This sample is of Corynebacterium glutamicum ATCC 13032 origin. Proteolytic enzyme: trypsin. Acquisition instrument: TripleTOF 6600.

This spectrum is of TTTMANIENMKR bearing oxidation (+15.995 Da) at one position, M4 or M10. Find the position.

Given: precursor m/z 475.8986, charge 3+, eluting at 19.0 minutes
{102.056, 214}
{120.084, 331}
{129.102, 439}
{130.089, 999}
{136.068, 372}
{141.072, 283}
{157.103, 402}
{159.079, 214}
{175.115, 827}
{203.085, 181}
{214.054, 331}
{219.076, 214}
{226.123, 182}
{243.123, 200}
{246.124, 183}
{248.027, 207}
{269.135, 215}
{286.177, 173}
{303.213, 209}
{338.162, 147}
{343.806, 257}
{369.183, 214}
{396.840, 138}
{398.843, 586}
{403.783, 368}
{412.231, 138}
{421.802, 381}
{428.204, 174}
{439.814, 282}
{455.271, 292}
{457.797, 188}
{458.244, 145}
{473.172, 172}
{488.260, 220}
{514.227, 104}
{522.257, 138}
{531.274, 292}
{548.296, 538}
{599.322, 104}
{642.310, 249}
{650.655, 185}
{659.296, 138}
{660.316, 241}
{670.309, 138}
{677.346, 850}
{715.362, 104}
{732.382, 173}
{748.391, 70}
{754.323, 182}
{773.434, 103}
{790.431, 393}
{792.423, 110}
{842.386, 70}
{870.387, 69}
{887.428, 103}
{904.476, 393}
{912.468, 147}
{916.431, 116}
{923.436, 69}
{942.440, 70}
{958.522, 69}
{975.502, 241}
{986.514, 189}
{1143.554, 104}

A fit to y4 at 548.296, y5 at 677.346 and y7 at 904.476 is obtained with M4 and not with M10. Assigned site M4: TTTM(+15.99)ANIENMKR.

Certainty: secure, 99%
Labelled peaks: 677.346: y5, 548.296: y4, 904.476: y7, 790.431: y6, 531.274: y4-NH3, 660.316: y5-NH3, 975.502: y8, 488.260: y8^2, 102.056: imm. E, 303.213: y2